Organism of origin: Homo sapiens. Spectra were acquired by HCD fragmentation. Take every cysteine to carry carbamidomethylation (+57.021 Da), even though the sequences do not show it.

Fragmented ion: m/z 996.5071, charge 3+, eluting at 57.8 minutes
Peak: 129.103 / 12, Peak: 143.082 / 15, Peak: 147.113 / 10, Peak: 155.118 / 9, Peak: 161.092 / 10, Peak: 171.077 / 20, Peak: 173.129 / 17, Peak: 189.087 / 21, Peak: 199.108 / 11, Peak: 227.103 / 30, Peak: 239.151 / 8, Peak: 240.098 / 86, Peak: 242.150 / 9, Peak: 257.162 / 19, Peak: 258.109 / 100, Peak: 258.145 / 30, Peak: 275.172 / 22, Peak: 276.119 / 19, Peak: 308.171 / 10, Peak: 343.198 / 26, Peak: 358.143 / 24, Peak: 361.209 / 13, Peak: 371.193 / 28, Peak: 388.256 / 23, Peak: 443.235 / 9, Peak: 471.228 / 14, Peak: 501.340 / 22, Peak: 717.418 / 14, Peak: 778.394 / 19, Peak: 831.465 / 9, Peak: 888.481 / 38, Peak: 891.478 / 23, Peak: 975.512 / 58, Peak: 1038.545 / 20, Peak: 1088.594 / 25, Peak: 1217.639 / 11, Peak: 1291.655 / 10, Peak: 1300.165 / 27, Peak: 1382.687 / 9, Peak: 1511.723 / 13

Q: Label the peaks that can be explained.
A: 147.113 -> y1 +K; 275.172 -> y2 +Q; 388.256 -> y3 +I; 501.340 -> y4 +L; 717.418 -> y6 +SE; 831.465 -> y7 +N; 888.481 -> y8 +G; 975.512 -> y9 +S; 1088.594 -> y10 +L; 1217.639 -> y11 +E; 1300.165 -> y23++; 189.087 -> b2 +TS; 276.119 -> b3 +S; 129.103 -> y1-H2O; 257.162 -> y2-H2O; 258.145 -> y2-NH3; 1291.655 -> y23-NH3++; 171.077 -> b2-H2O; 258.109 -> b3-H2O; 371.193 -> b4-H2O; 161.092 -> a2; 199.108 -> PE-CO internal; 227.103 -> PE internal; 242.150 -> IQ internal; 308.171 -> LGH internal; 358.143 -> PEM internal; 471.228 -> IPEM internal

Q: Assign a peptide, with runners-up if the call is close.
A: TSSIPEMILGHLFSQEELSGNSELIQK
Confidence in the match: confident, 99%
Close rivals: none

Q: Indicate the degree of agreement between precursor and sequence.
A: The computed m/z is 996.5059; the error is therefore +1.2 ppm.